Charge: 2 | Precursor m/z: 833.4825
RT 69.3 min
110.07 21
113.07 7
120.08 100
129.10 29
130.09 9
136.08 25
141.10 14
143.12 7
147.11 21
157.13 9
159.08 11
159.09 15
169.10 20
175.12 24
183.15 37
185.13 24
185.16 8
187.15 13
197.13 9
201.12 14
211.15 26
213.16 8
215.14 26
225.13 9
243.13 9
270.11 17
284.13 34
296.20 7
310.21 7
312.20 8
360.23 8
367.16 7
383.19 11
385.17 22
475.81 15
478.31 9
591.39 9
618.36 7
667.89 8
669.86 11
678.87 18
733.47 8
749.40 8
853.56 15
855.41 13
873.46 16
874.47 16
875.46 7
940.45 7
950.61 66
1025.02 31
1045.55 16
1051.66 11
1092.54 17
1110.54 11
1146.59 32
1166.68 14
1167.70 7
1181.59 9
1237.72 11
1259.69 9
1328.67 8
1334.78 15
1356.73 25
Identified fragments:
147.11 → y1 +K
360.23 → y4 +AAA
853.56 → y9
950.61 → y10 +P
475.81 → y10²⁺
1051.66 → y11 +T
1166.68 → y12 +D
1237.72 → y13 +A
1334.78 → y14 +P
667.89 → y14²⁺
185.13 → b2 +LA
129.10 → y1-H2O
130.09 → y1-NH3
201.12 → y2-NH3
157.13 → a2
284.13 → int(PAD)
385.17 → int(PADT)
478.31 → int(PPLAV)
591.39 → int(PPLAVI)
120.08 → imm(F)
Best hit: LAFPADTPPLAVIAAAK
Estimated confidence: high
Competing matches: none close
Modified residues: none; Elemental formula: C79H128N18O21; Theoretical neutral mass: 1664.9501 Da; Mass error: +0.2 ppm; Intensity explained: 42%; Cleavages seen: 9 of 16; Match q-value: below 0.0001; Observed mass: 1664.950 Da

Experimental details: For digestion, trypsin was used. The data were collected using HCD fragmentation.